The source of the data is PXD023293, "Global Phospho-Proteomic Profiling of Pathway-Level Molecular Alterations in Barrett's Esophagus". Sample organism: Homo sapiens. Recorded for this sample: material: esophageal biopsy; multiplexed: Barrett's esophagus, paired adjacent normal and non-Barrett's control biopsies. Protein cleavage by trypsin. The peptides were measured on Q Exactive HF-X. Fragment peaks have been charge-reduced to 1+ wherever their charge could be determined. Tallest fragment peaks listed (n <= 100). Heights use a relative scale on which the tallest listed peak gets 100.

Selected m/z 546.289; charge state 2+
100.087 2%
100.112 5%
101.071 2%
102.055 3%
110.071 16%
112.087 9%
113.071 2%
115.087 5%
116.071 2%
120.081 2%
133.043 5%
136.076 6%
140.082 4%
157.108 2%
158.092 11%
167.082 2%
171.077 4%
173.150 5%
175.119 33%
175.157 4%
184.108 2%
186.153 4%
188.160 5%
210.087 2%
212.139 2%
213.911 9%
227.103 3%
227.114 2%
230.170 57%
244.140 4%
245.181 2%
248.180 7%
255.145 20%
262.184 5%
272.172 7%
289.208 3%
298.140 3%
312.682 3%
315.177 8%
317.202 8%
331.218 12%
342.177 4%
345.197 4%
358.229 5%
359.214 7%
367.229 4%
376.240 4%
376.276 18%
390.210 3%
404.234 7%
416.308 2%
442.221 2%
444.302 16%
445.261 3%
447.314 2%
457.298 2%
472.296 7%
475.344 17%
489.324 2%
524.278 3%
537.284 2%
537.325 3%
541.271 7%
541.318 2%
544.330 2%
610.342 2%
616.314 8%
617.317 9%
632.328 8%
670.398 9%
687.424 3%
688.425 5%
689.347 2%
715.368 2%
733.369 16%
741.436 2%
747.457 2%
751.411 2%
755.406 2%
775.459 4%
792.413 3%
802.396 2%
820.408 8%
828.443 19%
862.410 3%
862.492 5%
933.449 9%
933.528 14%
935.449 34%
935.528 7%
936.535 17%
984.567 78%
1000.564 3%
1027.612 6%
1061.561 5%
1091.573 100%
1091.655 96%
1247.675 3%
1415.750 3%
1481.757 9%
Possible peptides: {"(+229.16)-ELC(+57.02)TSPR": 0.98}
Calculated monoisotopic mass: 1090.5644 Da
Backbone bonds with an ion: 6 of 6
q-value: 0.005
Protein match: Cerebellar degeneration-related protein 2-like (CDR2L, Q86X02)
Location: 163-169
Order not shown by the fragments: none
Assignments:
y1+	175.119
y2+	272.172
b1+	359.214
b2+	472.296
b3+	632.328
b4+	733.369
b5+	820.408
y1-H2O+	157.108
y1-NH3+	158.092
y2-NH3+	255.145
y3-NH3+	342.177
b4-H2O+	715.368
b5-H2O+	802.396
a1+	331.218
a2+	444.302
a5+	792.413
precursor-H2O++	537.284
precursor+	1091.573
imm. E	102.055
imm. R-NH3	112.087
imm. C(cam)	133.043
tag ion	230.170